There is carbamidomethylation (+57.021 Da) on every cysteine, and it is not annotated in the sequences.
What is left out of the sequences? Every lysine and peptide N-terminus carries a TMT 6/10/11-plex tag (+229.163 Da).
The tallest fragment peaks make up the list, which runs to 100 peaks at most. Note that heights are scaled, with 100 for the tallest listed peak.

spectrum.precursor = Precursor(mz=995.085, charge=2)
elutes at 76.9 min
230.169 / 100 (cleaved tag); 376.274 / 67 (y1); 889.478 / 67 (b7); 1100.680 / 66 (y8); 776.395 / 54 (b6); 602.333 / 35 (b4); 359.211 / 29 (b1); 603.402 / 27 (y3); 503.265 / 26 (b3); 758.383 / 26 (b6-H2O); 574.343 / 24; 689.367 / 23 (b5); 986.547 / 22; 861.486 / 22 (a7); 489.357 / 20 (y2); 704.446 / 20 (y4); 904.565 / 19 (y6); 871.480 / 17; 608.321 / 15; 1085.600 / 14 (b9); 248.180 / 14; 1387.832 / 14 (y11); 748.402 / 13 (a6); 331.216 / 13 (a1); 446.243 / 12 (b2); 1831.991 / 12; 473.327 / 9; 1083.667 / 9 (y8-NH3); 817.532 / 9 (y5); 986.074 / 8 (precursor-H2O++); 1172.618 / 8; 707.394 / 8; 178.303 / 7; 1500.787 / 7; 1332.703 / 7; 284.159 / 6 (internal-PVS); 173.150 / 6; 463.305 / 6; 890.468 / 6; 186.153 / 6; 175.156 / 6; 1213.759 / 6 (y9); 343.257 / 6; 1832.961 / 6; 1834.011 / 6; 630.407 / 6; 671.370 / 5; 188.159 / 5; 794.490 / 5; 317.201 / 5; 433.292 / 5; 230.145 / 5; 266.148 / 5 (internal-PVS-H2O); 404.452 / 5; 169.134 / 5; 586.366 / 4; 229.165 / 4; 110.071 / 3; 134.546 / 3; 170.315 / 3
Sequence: ESGVSSLPVSLTNIK
Posterior probability: 0.99
Monoisotopic mass: 1988.1560 Da
Bonds covered: 13 of 14
Protein: Zinc finger protein 608 (Znf608, Q56A10)
Residues: 1277-1291
Observed mass: 1988.155 Da
Residues the ladder does not order: P8-V9

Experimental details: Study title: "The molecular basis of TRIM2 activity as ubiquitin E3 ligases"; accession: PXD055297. Species in the dataset: Homo sapiens and Mus musculus. Lysis, reduction/alkylation, SP3 trypsin digestion, TMT isobaric labelling, pooling, offline high pH reversed-phase fractionation; nanoLC C18 with DDA on Orbitrap Fusion Lumos, positive mode. Experimental condition: method: TMT isobaric labelling, high pH reversed-phase fractionation, nanoLC-MS/MS DDA; fraction: fraction 3. The peptides result from digestion with trypsin. Precursors were fragmented using HCD.